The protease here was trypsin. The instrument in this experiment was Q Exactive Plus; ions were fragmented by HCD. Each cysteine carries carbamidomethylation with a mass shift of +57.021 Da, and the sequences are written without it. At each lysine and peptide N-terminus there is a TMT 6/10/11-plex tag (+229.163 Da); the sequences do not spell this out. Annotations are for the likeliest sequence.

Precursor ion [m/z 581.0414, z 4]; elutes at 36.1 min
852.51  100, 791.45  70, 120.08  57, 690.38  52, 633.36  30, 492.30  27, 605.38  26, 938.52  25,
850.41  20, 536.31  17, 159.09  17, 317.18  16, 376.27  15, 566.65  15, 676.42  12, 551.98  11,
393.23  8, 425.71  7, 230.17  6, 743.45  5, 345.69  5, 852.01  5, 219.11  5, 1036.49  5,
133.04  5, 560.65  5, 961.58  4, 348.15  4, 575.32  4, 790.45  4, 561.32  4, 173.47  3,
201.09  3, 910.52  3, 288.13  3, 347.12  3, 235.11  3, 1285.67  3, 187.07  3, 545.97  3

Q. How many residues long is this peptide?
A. 15 amino acid residues.

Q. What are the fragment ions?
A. 120.08 imm(F), 133.04 imm(C(cam)), 159.09 imm(W), 187.07 internal-AD, 201.09 internal-AE, 219.11 internal-FA, 230.17 whole tag, 317.18 y3++, 345.69 y4++, 347.12 internal-WC, 348.15 internal-FAE, 376.27 y1, 393.23 b1, 425.71 y5++, 492.30 b2, 536.31 y2, 605.38 b3, 633.36 y3, 676.42 b4, 690.38 y4, 791.45 b5, 850.41 y5, 910.52 a6, 938.52 b6, 1036.49 y6, 1285.67 b9

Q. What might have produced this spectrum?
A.
#1 YVIADFFAEWCGPCK (0.99)

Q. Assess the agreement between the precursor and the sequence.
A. Referenced to the computed m/z of 581.0429, the error is -2.6 ppm.

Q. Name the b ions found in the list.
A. b1, b2, b3, b4, b5, b6 and b9.

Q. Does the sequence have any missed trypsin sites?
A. Missed cleavages: none.